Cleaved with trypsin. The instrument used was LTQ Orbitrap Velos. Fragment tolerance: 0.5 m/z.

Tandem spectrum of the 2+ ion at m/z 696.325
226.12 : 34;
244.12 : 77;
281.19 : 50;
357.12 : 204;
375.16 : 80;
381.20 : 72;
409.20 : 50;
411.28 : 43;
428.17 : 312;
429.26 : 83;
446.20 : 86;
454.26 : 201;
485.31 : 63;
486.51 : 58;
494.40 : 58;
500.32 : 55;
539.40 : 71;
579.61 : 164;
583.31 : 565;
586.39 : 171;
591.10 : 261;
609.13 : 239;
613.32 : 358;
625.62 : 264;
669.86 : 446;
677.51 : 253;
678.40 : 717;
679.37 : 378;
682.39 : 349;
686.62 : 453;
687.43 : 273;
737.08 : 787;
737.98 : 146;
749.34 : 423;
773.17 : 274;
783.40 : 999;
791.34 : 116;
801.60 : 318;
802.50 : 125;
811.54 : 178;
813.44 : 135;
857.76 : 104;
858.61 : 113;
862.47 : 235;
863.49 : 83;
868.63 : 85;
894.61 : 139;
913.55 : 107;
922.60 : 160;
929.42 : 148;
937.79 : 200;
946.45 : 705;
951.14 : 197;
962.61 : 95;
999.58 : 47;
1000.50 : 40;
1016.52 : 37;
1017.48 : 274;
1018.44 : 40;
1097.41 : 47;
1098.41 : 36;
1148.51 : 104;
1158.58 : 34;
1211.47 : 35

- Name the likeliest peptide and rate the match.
  ENMAYTVEC[+57.0215]LR[+6.0201] - 99%

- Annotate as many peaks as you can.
  226.12 = b2-H2O, 244.12 = b2, 357.12 = b3-H2O, 375.16 = b3, 428.17 = b4-H2O, 429.26 = b4-H2O isotope, 446.20 = b4, 454.26 = y3, 500.32 = y8-H2O++, 583.31 = y4, 609.13 = b5, 682.39 = y5, 783.40 = y6, 791.34 = b7-H2O, 929.42 = y7-NH3, 946.45 = y7, 999.58 = y8-H2O, 1017.48 = y8, 1018.44 = y8 isotope, 1098.41 = b9, 1148.51 = y9, 1211.47 = b10

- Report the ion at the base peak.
  The m/z 783.40 peak is y6, meaning the last 6 residues (TVECLR), charge 1+.